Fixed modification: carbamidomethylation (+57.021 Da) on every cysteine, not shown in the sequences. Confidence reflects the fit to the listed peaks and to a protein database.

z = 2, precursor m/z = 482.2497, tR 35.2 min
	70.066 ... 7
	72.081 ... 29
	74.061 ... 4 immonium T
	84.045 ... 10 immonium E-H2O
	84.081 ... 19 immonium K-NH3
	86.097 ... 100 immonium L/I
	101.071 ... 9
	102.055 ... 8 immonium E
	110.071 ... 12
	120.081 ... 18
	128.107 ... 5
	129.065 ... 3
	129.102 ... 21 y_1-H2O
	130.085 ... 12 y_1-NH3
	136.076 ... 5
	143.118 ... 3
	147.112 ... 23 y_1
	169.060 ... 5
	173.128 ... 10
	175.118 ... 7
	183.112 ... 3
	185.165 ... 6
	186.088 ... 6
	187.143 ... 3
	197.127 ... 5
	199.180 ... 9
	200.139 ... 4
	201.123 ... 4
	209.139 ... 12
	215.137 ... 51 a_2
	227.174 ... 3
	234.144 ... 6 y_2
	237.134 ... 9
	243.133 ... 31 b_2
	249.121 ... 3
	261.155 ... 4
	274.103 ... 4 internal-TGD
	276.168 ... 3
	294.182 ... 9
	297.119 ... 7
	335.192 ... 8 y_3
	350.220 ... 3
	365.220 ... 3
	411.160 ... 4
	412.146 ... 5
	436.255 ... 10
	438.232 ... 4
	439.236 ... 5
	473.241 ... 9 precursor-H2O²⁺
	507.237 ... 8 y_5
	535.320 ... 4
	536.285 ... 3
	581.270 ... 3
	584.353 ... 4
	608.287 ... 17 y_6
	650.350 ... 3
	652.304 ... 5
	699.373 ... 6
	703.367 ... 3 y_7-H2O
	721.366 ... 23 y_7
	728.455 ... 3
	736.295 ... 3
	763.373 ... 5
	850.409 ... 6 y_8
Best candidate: LELTGDTSK
Assignment confidence: probable, 90%
Close rivals: QGQDVAAFK, unlikely, 5%
The evidence is split between these peptides.
PTMs: none
Formula: C40H70N10O17
Calculated monoisotopic mass: 962.4920 Da
Backbone bonds with an ion: 7 of 8
Protein match: Protein GCN20 (GCN20, P43535)
Location: 88-96
Precursor neutral mass: 962.485 Da
Stretches of unproven order: G5-D6

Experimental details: Derived from Saccharomyces cerevisiae. Conditions of this sample: strain: S288c (ATCC 204508); material: tryptic digest of whole cells with spiked-in protein digests; spike-in mixture: sample 1. The digest was prepared with trypsin. Instrument = Q Exactive; fragmentation = HCD.